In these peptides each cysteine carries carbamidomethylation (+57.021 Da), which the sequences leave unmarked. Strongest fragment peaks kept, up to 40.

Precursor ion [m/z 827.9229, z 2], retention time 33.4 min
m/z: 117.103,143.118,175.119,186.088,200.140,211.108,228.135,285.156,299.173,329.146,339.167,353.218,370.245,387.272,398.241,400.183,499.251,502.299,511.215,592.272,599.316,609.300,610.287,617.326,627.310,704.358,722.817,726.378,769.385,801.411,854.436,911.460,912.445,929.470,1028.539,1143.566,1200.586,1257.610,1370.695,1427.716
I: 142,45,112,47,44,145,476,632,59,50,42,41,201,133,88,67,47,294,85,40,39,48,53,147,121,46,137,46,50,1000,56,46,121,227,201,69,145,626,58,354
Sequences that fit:
1. VQGIGGDVQPSN(+0.98)DLVR | 99%
Modifications: deamidation on N12; Theoretical neutral mass: 1653.8322 Da; Error: -0.6 ppm; Explained intensity: 91%; Observed mass: 1653.831 Da; Order taken from the database: V1-Q2, L14-V15
Peak assignments:
175.12 y1
387.27 y3
502.30 y4
617.33 y5
704.36 y6
801.41 y7
929.47 y8
1028.54 y9
1143.57 y10
1200.59 y11
1257.61 y12
1370.70 y13
1427.72 y14
228.14 b2
285.16 b3
398.24 b4
627.31 b7
726.38 b8
854.44 b9
370.25 y3-17
599.32 y5-18
911.46 y8-18
912.45 y8-17
769.39 y15-18^2
211.11 b2-17
609.30 b7-18
610.29 b7-17
200.14 a2
186.09 QG internal
299.17 QGI internal
329.15 GGDV internal
400.18 GDVQ internal

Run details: Organism: Photorhabdus laumondii. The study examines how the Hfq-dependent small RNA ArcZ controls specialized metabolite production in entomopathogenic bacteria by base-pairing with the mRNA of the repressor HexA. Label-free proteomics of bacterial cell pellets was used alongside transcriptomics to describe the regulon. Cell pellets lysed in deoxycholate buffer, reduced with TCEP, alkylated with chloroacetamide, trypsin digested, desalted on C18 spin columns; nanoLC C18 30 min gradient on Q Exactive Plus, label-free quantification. The protease here was trypsin.